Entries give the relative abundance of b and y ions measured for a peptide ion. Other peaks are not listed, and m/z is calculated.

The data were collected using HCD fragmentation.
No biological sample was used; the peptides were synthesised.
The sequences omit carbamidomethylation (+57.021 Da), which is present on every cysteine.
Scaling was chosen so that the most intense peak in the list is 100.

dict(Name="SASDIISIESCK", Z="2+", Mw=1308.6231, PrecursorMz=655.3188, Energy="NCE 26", peak_list={147.1128: (8, "y_1"), 159.0764: (23, "b_2"), 246.1084: (7, "b_3"), 307.1435: (5, "y_2"), 361.1354: (30, "b_4"), 394.1755: (19, "y_3"), 474.2195: (30, "b_5"), 475.2548: (2, "y_8^2"), 523.2181: (22, "y_4"), 576.2843: (3, "y_10^2"), 587.3035: (10, "b_6"), 636.3021: (16, "y_5"), 674.3356: (3, "b_7"), 723.3342: (96, "y_6"), 836.4182: (100, "y_7"), 949.5023: (17, "y_8"), 1064.5293: (17, "y_9"), 1151.5613: (30, "y_10")})

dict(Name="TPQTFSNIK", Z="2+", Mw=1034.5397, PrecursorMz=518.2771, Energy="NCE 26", peak_list={147.1128: (23, "y_1"), 199.1077: (16, "b_2"), 260.1969: (4, "y_2"), 304.6738: (2, "y_5^2"), 327.1663: (4, "b_3"), 355.1976: (2, "y_6^2"), 374.2398: (2, "y_3"), 419.2269: (14, "y_7^2"), 428.2140: (4, "b_4"), 461.2718: (9, "y_4"), 467.7533: (100, "y_8^2"), 575.2824: (2, "b_5"), 709.3879: (27, "y_6"), 776.3574: (5, "b_7"), 837.4465: (23, "y_7"), 889.4414: (4, "b_8"), 934.4993: (2, "y_8")})

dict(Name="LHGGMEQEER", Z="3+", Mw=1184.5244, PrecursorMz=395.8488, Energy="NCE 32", peak_list={175.1190: (79, "y_1"), 251.1503: (70, "b_2"), 304.1616: (100, "y_2"), 308.1717: (15, "b_3"), 365.1932: (56, "b_4"), 433.2041: (94, "y_3"), 496.2337: (58, "b_5"), 561.2627: (46, "y_4"), 625.2762: (19, "b_6"), 690.3053: (11, "y_5")})

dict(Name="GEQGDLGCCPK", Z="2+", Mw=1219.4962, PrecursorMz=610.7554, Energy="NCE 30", peak_list={147.1128: (28, "y_1"), 187.0713: (39, "b_2"), 244.1656: (20, "y_2"), 404.1962: (22, "y_3"), 517.7233: (37, "y_9^2"), 564.2269: (19, "y_4"), 621.2484: (100, "y_5"), 734.3324: (52, "y_6"), 849.3593: (26, "y_7"), 906.3808: (94, "y_8"), 1034.4393: (23, "y_9")})

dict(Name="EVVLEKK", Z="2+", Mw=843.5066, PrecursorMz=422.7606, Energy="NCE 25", peak_list={147.1128: (50, "y_1"), 229.1183: (33, "b_2"), 275.2078: (42, "y_2"), 308.7050: (34, "y_5^2"), 404.2504: (23, "y_3"), 517.3344: (88, "y_4"), 616.4028: (100, "y_5")})

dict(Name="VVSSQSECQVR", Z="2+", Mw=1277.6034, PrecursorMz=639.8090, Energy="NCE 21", peak_list={175.1190: (19, "y_1"), 199.1441: (71, "b_2"), 501.2667: (21, "b_5"), 540.7405: (94, "y_9^2"), 562.2766: (16, "y_4"), 590.2748: (23, "y_10^2"), 691.3192: (22, "y_5"), 778.3512: (52, "y_6"), 906.4098: (30, "y_7"), 993.4418: (17, "y_8"), 1080.4739: (100, "y_9")})